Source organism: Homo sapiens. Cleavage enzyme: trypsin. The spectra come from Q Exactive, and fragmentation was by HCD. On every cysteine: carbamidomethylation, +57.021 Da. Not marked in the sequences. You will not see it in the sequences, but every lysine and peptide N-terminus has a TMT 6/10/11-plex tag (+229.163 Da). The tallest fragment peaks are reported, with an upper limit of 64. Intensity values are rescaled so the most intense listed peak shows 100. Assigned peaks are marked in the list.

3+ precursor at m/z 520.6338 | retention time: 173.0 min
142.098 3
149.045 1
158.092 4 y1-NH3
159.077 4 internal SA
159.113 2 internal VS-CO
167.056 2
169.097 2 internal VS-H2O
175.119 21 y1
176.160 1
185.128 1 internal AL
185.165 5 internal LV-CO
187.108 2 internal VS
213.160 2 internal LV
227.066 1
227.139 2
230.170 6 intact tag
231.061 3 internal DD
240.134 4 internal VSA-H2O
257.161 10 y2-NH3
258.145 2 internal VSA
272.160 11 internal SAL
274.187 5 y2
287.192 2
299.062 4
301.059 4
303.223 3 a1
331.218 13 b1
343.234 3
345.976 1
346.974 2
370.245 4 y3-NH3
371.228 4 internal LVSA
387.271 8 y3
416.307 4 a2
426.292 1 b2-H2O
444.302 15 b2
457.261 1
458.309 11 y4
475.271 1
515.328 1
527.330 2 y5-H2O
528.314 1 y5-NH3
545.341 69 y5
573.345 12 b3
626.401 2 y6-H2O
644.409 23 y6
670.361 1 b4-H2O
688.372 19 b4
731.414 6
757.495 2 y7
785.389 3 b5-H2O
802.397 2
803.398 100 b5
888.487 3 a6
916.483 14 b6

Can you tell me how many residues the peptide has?
Residues: 12.

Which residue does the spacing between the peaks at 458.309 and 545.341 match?
The step is 87.032; serine (S) has residue mass 87.032 and matches it.

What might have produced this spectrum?
1. TIEDDLVSALVR - 0.99

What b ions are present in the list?
b1, b2, b3, b4, b5 and b6.

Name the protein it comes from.
Pseudouridylate synthase 1 homolog (PUS1, Q9Y606), residues 111 to 122.

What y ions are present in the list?
y1, y2, y3, y4, y5, y6 and y7.

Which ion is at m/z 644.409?
At m/z 644.409 the ion is y6, which denotes the last 6 residues (VSALVR), charge 1+.